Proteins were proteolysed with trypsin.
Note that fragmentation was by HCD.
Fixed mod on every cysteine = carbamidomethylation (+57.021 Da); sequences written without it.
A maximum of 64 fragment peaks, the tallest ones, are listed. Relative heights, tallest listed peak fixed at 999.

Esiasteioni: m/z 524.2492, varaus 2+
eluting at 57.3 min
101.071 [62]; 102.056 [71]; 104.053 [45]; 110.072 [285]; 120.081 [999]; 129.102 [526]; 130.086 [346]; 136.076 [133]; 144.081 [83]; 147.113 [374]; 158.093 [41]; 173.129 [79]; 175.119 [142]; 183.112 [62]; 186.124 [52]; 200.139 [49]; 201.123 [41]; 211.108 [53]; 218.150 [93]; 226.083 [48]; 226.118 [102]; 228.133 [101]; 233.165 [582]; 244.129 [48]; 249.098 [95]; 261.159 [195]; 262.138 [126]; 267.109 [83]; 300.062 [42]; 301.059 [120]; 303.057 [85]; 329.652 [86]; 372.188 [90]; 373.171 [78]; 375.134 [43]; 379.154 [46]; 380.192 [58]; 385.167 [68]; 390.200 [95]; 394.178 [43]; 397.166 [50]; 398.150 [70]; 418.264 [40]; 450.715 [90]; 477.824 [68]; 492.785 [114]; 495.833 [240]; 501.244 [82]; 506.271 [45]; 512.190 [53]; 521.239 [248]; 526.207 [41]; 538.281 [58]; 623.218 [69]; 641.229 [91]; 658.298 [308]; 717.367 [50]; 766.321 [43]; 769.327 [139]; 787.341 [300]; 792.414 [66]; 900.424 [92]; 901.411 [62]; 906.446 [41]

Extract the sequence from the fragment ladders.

The neutral mass calculated from the precursor m/z 524.2492 and charge 2+ is 1046.484 Da.

Start at 19.018 (water plus a proton) and follow the y series from the C-terminus:
y1 147.113: +128.095 = K
y2 262.138: +115.025 = D
y4 521.239: +259.101 = possibly C(+57.02) + V, or M + Q (order not shown)
y6 787.341: +266.102 = possibly E + H (order not shown)
y7 900.424: +113.083 = L/I
Intact peptide (MH+) less the final y ion: 147.07 = F

b ladder from the N-terminus, baseline proton = 1.007:
b2 261.159: +260.152 = possibly F + L/I (order not shown)
b3 390.200: +129.041 = E
b5 658.298: +268.098 = possibly H + M (order not shown)
Beyond the last b ion, up to the whole peptide (MH+, less water): 371.18 = residues left unassigned

Given the precursor mass, the b ion at 390.200 and the y ion at 521.239 break bonds that are 137.06 apart: H
Given the precursor mass, the b ion at 658.298 and the y ion at 521.239 break bonds that are 131.04 apart: M
Given the precursor mass, the b ion at 658.298 and the y ion at 262.138 break bonds that are 128.06 apart: Q

The match is FLEHMQDK (calculated mass 1046.486 Da). The masses do not tell L from I, so that choice is not read from the ladders.

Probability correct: 99%
Peaks accounted for:
- Q immonium, 101.071
- E immonium, 102.056
- M immonium, 104.053
- H immonium, 110.072
- F immonium, 120.081
- y1-H2O, 129.102
- y1-NH3, 130.086
- y1, 147.113
- a2, 233.165
- y2-H2O, 244.129
- int. EH-H2O, 249.098
- b2, 261.159
- y2, 262.138
- int. EH, 267.109
- b5 2+, 329.652
- b3-H2O, 372.188
- y3-NH3, 373.171
- int. MQD, 375.134
- int. LEH, 380.192
- b6-NH3 2+, 385.167
- b3, 390.200
- y6 2+, 394.178
- int. HMQ, 397.166
- int. EHM, 398.150
- y7 2+, 450.715
- int. HMQD, 512.190
- y4, 521.239
- int. EHMQ, 526.207
- b5, 658.298
- b6-NH3, 769.327
- y6, 787.341
- y7, 900.424